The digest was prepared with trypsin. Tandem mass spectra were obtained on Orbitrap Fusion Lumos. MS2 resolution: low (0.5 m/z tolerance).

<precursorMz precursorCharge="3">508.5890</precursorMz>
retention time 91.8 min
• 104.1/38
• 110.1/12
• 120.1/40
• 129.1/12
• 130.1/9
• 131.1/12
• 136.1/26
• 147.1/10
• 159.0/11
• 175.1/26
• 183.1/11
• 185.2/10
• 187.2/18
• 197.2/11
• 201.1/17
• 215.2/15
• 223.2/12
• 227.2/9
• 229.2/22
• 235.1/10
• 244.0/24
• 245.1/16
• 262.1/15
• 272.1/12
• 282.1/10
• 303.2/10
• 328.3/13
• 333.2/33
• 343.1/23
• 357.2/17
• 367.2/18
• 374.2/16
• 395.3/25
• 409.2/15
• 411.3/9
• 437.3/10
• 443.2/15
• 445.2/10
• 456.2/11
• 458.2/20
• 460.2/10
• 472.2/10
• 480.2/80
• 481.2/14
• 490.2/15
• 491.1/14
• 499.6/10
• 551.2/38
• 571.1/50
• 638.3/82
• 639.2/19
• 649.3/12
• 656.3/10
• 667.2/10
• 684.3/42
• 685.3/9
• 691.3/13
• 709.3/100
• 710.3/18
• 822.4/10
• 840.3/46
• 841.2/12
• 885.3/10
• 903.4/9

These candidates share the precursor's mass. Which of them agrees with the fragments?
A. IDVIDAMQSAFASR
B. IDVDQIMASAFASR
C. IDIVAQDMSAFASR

B, which is IDVDQIMASAFASR.

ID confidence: 0.99
Peaks accounted for: immonium M (104.1); immonium F (120.1); y1 (175.1); a2 (201.1); b2 (229.2); y2 (262.1); y3 (333.2); b4 (443.2); y4 (480.2); y4 isotope (481.2); y5 (551.2); b5 (571.1); y6 (638.3); y6 isotope (639.2); a6 (656.3); b6-NH3 (667.2); b6 (684.3); b6 isotope (685.3); y7 (709.3); y7 isotope (710.3); y8 (840.3); y8 isotope (841.2)